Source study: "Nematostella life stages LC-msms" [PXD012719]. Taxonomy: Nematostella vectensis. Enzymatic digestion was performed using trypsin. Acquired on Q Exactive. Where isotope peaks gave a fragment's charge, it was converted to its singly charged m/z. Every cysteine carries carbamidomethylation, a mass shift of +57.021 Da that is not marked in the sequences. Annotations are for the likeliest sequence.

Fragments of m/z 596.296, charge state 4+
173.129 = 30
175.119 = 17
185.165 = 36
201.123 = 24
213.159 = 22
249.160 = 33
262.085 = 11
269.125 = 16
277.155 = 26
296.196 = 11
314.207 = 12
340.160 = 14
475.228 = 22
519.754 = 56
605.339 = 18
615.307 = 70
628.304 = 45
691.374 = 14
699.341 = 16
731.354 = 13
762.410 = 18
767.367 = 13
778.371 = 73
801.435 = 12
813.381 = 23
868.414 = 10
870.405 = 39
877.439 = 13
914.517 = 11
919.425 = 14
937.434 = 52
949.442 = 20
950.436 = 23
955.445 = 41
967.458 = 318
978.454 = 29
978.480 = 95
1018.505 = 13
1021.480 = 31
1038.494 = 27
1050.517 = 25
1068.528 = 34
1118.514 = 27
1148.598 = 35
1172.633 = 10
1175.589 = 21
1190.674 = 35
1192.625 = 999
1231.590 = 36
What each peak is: y6 at 628.304, y7 at 699.341, y8 at 813.381, y9 at 870.405, y10 at 967.458, y11 at 1038.494, y11++ at 519.754, b2 at 201.123, b7 at 767.367, b9 at 955.445, b10 at 1068.528, b11 at 1231.590, y10-H2O at 949.442, y10-NH3 at 950.436, y10-H2O++ at 475.228, b9-H2O at 937.434, b10-H2O at 1050.517, a2 at 173.129, PGN internal at 269.125, APGN internal at 340.160
Leading candidate: LSQSDHVSTIYIAPGNAGTEGHK
Confidence in the match: 99%
Elemental formula: C102H160N30O36
Calculated monoisotopic mass: 2381.1612 Da
Intensity explained: 34%
Backbone bonds with an ion: 11 of 22
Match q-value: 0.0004
From protein: Trifunctional purine biosynthetic protein adenosine-3 (NEMVEDRAFT_v1g114087, A7SD96)
Protein positions: 21-43
Organism: Nematostella vectensis
Observed mass: 2381.155 Da
Order taken from the database: L1-S2, Q3-V7, S8-T9, G18-K23